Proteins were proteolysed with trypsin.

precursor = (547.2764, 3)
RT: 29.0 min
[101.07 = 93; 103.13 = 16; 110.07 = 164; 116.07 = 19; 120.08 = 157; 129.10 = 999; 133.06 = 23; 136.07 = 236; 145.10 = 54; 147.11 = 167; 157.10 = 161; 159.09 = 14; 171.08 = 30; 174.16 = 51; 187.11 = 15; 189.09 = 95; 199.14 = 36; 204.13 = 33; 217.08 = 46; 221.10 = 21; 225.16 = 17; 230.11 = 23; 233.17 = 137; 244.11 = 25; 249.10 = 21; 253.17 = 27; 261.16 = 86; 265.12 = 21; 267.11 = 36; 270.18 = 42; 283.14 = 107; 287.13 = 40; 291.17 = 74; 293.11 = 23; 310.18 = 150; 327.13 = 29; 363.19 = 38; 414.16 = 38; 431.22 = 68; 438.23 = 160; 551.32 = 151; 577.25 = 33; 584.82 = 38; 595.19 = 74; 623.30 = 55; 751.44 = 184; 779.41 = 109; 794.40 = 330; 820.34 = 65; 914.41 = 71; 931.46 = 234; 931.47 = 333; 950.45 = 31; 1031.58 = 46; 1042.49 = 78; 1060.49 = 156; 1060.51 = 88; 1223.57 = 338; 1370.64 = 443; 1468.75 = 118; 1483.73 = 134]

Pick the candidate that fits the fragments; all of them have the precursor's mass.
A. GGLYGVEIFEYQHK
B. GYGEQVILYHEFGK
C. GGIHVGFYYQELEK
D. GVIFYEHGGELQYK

Best fit: D
For the b and y ions, the match counts are 1 for A, 2 for B, 1 for C and 12 for D.

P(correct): 0.99
Peak annotations:
| m/z | ion |
|---|---|
| 101.07 | immonium Q |
| 110.07 | immonium H |
| 120.08 | immonium F |
| 129.10 | a2 |
| 136.07 | immonium Y |
| 147.11 | y1 |
| 157.10 | b2 |
| 233.17 | internal IF-CO |
| 249.10 | internal EH-H2O |
| 261.16 | internal IF |
| 267.11 | internal EH |
| 270.18 | b3 |
| 310.18 | y2 |
| 438.23 | y3 |
| 551.32 | y4 |
| 794.40 | y7 |
| 931.47 | y8 |
| 1042.49 | y9-H2O |
| 1060.51 | y9 |
| 1223.57 | y10 |
| 1370.64 | y11 |
| 1483.73 | y12 |